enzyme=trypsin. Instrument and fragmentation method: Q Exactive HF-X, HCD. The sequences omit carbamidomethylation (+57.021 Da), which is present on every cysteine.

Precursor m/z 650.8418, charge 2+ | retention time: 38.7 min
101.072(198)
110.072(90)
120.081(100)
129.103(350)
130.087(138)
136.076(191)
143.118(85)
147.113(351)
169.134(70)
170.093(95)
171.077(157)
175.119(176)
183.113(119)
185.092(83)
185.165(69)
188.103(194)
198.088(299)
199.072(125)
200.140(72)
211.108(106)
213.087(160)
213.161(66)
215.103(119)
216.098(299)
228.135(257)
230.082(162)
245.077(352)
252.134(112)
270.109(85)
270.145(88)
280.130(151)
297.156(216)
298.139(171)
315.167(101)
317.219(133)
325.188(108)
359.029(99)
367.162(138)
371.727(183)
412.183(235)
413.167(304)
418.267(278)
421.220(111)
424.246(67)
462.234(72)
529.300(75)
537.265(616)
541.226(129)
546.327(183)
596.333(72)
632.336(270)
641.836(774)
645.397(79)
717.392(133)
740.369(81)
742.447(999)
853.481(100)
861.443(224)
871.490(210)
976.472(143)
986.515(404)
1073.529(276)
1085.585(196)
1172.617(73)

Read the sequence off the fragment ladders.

The precursor's neutral mass is 1299.669 Da, given m/z 650.8418 and charge 2+.

Reading the y ions from the C-terminus, with water plus a proton (19.018) as the start:
y1 147.113: +128.095 = K
y3 317.219: +170.106 = a gap that could be A + V, or G + L/I
y4 418.267: +101.048 = T
y5 546.327: +128.060 = Q
y6 645.397: +99.070 = V
y7 742.447: +97.050 = P
y8 871.490: +129.043 = E
y9 986.515: +115.025 = D
y10 1085.585: +99.070 = V
y11 1172.617: +87.032 = S
Final y -> MH+: 128.06 = Q

Reading the b ions from the N-terminus, with a proton (1.007) as the start:
b2 216.098: +215.091 = a gap that could be N + T, or Q + S
b3 315.167: +99.069 = V

The steps fix QSVDEPVQT<gap 170.106>K, where a mass stands for residues that they leave open.

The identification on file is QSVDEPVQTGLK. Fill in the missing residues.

GL weighs 170.106, for the gap of 170.106.
Calculated mass 1299.667 Da; observed 1299.669 Da.

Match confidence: very high
Annotated peaks:
m/z 147.113: y(1) +K
m/z 317.219: y(3) +GL
m/z 418.267: y(4) +T
m/z 546.327: y(5) +Q
m/z 645.397: y(6) +V
m/z 742.447: y(7) +P
m/z 371.727: y(7)++
m/z 871.490: y(8) +E
m/z 986.515: y(9) +D
m/z 1085.585: y(10) +V
m/z 1172.617: y(11) +S
m/z 216.098: b(2) +QS
m/z 315.167: b(3) +V
m/z 129.103: y(1)-H2O
m/z 130.087: y(1)-NH3
m/z 529.300: y(5)-NH3
m/z 853.481: y(8)-H2O
m/z 198.088: b(2)-H2O
m/z 199.072: b(2)-NH3
m/z 297.156: b(3)-H2O
m/z 298.139: b(3)-NH3
m/z 412.183: b(4)-H2O
m/z 413.167: b(4)-NH3
m/z 541.226: b(5)-H2O
m/z 101.072: a(1)
m/z 188.103: a(2)
m/z 641.836: precursor-H2O++
m/z 200.140: int(VQ-CO)
m/z 215.103: int(VD)
m/z 228.135: int(VQ)
m/z 245.077: int(DE)
m/z 325.188: int(PVQ)